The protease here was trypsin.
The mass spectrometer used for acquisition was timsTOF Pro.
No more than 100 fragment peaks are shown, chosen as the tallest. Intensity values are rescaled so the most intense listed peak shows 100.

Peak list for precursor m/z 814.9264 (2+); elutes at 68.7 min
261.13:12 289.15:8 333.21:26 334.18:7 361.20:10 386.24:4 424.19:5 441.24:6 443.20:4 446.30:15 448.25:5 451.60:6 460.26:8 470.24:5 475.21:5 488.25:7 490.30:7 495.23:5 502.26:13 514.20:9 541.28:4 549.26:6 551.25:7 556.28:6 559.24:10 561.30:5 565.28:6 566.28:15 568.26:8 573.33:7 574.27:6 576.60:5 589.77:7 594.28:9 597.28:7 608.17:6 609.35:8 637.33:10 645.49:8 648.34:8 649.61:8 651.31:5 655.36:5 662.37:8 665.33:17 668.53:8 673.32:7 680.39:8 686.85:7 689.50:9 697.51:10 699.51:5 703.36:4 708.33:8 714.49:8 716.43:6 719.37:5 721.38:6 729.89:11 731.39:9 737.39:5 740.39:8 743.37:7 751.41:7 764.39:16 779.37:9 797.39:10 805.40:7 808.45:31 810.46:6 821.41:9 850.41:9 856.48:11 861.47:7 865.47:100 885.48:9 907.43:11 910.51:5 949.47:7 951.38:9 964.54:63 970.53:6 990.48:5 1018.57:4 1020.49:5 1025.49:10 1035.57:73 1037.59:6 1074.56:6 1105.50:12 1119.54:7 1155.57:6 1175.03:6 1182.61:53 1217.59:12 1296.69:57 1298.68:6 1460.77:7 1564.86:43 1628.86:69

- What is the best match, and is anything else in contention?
  AVYLM(ox)AVGGAAYLVSK
P(correct): 99%

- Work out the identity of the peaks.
  y9: 865.47
y11: 1035.57
precursor: 1628.86
y10: 964.54
y12: 1182.61
y8: 808.45
y3: 333.21
b6: 665.33
b7: 764.39
y4: 446.30
y14^2: 729.89
a6: 637.33
b10-CH4SO: 885.48
b8: 821.41
b5: 594.28
y5: 609.35
y6: 680.39
y13^2: 648.34
b3: 334.18
b10: 949.47
y14-NH3^2: 721.38
YLM(ox)A internal: 495.23
b11: 1020.49
y11-NH3: 1018.57